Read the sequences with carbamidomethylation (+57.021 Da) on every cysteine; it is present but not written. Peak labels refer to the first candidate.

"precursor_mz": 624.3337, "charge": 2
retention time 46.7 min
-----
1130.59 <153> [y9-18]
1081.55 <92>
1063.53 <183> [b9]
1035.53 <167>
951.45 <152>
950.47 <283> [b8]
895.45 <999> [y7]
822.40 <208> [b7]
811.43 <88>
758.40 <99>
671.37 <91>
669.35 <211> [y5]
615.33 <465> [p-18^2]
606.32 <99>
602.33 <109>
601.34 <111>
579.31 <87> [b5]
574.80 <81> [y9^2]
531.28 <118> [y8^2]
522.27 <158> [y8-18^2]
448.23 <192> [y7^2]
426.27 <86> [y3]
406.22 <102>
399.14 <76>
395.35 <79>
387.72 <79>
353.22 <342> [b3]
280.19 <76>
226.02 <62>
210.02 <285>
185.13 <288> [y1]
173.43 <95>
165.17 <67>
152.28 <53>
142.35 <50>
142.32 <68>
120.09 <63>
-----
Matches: {"VSR[Label:13C(6)15N(4)]PENEQLR[Label:13C(6)15N(4)]": "99%"}
Theoretical neutral mass: 1246.6533 Da
Error: -0.4 ppm
Bond coverage: 7 of 9
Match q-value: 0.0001
Protein: Protein LSM14 homolog A (LSM14A, Q8ND56)
Location: 244-253
Measured neutral mass: 1246.653 Da
Stretches of unproven order: P4-E5, N6-E7

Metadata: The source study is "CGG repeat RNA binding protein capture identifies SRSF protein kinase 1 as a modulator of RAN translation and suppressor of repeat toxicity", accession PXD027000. Sample origin: Homo sapiens. Conditions of this sample: strain: HEK293T; material: cells; extract: FLAG pull-down of PP7-tagged RNA. The proteins had been digested by trypsin. Fragmentation: HCD; instrument: Orbitrap Fusion.